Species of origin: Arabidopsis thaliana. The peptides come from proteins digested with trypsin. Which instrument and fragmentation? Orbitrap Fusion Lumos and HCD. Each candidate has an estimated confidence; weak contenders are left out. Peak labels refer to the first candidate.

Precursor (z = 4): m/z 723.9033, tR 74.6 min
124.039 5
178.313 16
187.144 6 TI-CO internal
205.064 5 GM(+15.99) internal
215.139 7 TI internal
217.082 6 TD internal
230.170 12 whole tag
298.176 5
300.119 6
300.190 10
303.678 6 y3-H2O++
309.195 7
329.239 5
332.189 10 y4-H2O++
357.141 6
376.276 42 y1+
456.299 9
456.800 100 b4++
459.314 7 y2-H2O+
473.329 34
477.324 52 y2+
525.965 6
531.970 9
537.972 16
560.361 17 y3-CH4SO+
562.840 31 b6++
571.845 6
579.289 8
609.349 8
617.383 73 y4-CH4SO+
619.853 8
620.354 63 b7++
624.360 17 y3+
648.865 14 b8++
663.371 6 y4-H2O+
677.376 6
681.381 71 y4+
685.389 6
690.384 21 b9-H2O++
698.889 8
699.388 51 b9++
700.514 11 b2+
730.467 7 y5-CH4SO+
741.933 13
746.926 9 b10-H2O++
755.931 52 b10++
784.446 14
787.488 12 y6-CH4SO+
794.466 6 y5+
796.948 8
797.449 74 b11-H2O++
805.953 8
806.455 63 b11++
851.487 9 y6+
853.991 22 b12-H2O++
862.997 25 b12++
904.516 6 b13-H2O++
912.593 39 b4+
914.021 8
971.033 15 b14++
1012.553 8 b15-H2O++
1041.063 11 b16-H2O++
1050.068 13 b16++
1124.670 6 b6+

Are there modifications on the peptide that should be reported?
Yes, it is modified: a TMT 6/10/11-plex tag on the N-terminus, a TMT 6/10/11-plex tag on K2, deamidation on N7, oxidation on M19 and a TMT 6/10/11-plex tag on K21.

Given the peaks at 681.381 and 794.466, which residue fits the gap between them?
The observed gap, 113.085, agrees with the residue mass of leucine or isoleucine (L/I), 113.084.

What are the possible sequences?
(+229.16)-IK(+229.16)PDPDN(+0.98)GTITITDTGIGM(+15.99)TK(+229.16)
How sure: secure

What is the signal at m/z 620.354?
m/z 620.354 is b7++: the first 7 residues (IKPDPDN), charge 2+.

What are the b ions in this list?
b2, b4, b6, b7, b8, b9, b10, b11, b12, b14 and b16.